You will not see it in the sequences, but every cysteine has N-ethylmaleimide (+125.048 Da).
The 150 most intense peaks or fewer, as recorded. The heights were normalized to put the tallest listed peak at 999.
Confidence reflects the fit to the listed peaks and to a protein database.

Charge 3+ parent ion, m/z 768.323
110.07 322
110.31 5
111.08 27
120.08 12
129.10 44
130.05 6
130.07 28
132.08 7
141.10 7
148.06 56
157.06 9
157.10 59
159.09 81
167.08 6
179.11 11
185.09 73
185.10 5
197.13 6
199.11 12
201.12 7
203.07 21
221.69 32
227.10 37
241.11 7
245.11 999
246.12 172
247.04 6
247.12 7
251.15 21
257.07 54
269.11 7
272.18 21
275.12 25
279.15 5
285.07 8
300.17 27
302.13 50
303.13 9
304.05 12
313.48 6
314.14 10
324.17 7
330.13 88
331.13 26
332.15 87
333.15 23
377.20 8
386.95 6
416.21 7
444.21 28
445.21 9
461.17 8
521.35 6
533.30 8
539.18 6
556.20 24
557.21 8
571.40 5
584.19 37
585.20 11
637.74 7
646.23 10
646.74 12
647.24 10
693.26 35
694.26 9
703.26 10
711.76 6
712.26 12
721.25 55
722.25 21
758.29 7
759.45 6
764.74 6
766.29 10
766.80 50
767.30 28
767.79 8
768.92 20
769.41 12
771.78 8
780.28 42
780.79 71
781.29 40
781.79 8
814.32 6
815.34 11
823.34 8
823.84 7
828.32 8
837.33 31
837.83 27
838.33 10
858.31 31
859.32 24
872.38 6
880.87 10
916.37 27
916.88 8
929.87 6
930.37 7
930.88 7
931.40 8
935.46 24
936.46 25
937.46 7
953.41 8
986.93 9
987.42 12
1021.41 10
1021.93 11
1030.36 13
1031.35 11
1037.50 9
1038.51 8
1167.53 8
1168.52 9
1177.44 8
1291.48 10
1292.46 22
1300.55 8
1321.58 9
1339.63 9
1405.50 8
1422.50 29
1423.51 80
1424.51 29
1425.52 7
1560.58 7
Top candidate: SDEDHHHGDFNMHLWLSPE (99%)
Modified residues: none
Formula: C100H135N29O33S
Matched intensity: 69%
Cleavages seen: 13 of 18
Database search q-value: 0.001
From protein: High-affinity zinc uptake system protein ZnuA (znuA, P39172)
Position in protein: 131-149
Protein's organism: Escherichia coli
Termini: one end was not made by the enzyme
Residues the ladder does not order: S1-D2, E3-H5, G8-D9, L14-W15
Peaks accounted for: 110.07 imm. H, 111.08 imm. H+i, 120.08 imm. F, 130.05 y1-H2O, 148.06 y1, 157.10 int(SP-CO), 159.09 imm. W, 167.08 int(SP-H2O), 185.09 int(SP), 201.12 int(LS), 203.07 b2, 227.10 y2-H2O, 241.11 int(MH-CO), 245.11 y2, 246.12 y2+i, 247.12 y2+2i, 251.15 int(HL), 269.11 int(MH), 272.18 int(LW-CO), 275.12 int(HH), 300.17 int(LW), 314.14 y3-H2O, 332.15 y3, 333.15 y3+i, 556.20 a5, 584.19 b5, 585.20 b5+i, 646.23 b11(2+), 693.26 a6, 694.26 a6+i, 711.76 b12(2+), 721.25 b6, 722.25 b6+i, 771.78 b13-NH3(2+), 780.28 b13(2+), 780.79 b13(2+)+i, 781.29 b13(2+)+2i, 781.79 b13(2+)+3i, 828.32 b14-NH3(2+), 858.31 b7, 859.32 b7+i, 929.87 b15(2+), 930.37 b15(2+)+i, 930.88 b15(2+)+2i, 1021.41 b17-NH3(2+), 1030.36 b9, 1177.44 b10, 1291.48 b11, 1405.50 b12-NH3, 1422.50 b12

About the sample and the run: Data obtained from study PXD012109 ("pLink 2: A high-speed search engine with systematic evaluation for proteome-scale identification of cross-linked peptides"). The biological source of the sample is Escherichia coli. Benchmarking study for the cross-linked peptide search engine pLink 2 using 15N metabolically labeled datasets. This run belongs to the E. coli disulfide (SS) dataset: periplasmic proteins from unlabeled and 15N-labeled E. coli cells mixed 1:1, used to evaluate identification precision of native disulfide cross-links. The sample: material: periplasmic proteins; medium: M9 medium; mixed: unlabeled and 15N-labeled cells; fraction: 7. The digesting enzyme was trypsin. Instrument: Q Exactive, HCD.